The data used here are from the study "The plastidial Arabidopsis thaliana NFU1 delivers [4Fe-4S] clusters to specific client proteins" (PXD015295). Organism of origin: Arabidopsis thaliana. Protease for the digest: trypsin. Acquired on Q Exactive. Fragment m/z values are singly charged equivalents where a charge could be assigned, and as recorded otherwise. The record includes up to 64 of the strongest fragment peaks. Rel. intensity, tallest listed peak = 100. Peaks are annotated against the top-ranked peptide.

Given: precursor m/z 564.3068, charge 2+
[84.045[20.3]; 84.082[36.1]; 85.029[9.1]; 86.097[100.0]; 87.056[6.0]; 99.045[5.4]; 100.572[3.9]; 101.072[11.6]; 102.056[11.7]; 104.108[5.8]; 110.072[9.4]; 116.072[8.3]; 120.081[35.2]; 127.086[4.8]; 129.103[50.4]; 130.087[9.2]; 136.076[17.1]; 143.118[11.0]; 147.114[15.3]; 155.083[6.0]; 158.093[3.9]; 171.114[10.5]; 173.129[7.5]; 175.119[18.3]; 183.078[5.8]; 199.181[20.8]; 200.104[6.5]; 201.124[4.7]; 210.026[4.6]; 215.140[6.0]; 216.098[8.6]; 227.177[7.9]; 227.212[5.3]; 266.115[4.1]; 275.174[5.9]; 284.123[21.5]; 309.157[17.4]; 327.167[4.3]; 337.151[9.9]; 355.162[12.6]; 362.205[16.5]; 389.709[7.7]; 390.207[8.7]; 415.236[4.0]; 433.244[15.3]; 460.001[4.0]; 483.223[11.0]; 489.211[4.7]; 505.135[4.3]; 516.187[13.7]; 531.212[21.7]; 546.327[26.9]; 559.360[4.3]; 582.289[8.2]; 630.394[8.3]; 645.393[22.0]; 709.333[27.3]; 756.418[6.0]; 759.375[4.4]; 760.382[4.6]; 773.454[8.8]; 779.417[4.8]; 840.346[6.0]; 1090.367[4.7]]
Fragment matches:
84.045: a(1)
84.082: Imm-K-NH3
86.097: Imm-L/I
101.072: Imm-Q
129.103: y(1)-H2O
130.087: y(1)-NH3
147.114: y(1)
155.083: a(2)
183.078: b(2)
200.104: internal AQ
216.098: internal SQ
266.115: b(3)-H2O
275.174: y(2)
284.123: b(3)
327.167: a(4)
337.151: b(4)-H2O
355.162: b(4)
362.205: y(3)
415.236: y(4)-H2O
433.244: y(4)
483.223: b(5)
546.327: y(5)
582.289: b(6)
645.393: y(6)
756.418: y(7)-NH3
773.454: y(7)
Ranking:
- [Gln->pyro-Glu]-QATAQVLASQK, confident
Modifications: cyclisation to pyroglutamate on the N-terminus
Calculated mass: 1126.5982 Da
Mass error: +0.7 ppm
Cleavages seen: 9 of 10
Residues the ladder does not order: Q1-A2